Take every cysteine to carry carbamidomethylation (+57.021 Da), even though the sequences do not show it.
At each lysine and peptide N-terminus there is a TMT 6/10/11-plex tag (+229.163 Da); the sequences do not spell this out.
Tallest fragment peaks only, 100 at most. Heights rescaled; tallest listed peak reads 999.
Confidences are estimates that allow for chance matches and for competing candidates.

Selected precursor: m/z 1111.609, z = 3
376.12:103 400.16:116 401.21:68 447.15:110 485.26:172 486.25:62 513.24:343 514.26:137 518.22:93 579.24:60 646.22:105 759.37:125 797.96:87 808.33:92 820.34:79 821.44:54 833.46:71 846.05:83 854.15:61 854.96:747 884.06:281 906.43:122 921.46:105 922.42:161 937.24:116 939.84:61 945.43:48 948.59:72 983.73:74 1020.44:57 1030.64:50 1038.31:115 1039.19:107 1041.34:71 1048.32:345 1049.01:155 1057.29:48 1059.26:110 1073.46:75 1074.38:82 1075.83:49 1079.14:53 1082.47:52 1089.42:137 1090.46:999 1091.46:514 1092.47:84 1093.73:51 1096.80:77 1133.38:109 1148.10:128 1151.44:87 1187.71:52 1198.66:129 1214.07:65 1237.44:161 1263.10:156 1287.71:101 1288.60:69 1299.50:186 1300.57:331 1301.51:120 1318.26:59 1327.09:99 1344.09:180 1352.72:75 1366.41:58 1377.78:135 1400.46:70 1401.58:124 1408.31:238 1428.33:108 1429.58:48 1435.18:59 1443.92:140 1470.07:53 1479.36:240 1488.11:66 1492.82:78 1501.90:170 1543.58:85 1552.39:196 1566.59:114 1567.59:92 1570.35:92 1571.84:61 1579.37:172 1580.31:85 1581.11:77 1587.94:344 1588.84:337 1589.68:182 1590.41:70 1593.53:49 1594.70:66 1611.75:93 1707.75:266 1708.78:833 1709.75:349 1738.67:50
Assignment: TFTTQETITNAETAKEW[Oxidation]FLQAAK 0.60; alternatively something else 0.40
Neutral mass: 3331.805 Da
Fragment assignments:
376.12: y1
447.15: y2
518.22: y3
646.22: y4
759.37: y5
906.43: y6
1237.44: y8
797.96: y9 2+
833.46: y10 2+
884.06: y11 2+
948.59: y12 2+
1041.34: y14 2+
1148.10: y16 2+
1198.66: y17 2+
1263.10: y18 2+
1327.09: y19 2+
1377.78: y20 2+
1428.33: y21 2+
1501.90: y22 2+
579.24: b3
808.33: b5
1151.44: b8
1566.59: b12
1048.32: b15 2+
1214.07: b17 2+
1287.71: b18 2+
1344.09: b19 2+
1408.31: b20 2+
1443.92: b21 2+
1479.36: b22 2+
1090.46: y7-H2O
1318.26: y19-H2O 2+
1492.82: y22-H2O 2+
1020.44: b7-H2O
1091.46: y7-H2O 13C
1567.59: b12 13C

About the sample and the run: Organism: Homo sapiens. The enzyme used for digestion was trypsin. The peptide ions were fragmented by CID; the mass spectrometer was Orbitrap Fusion Lumos. Fragment tolerance: 0.5 m/z.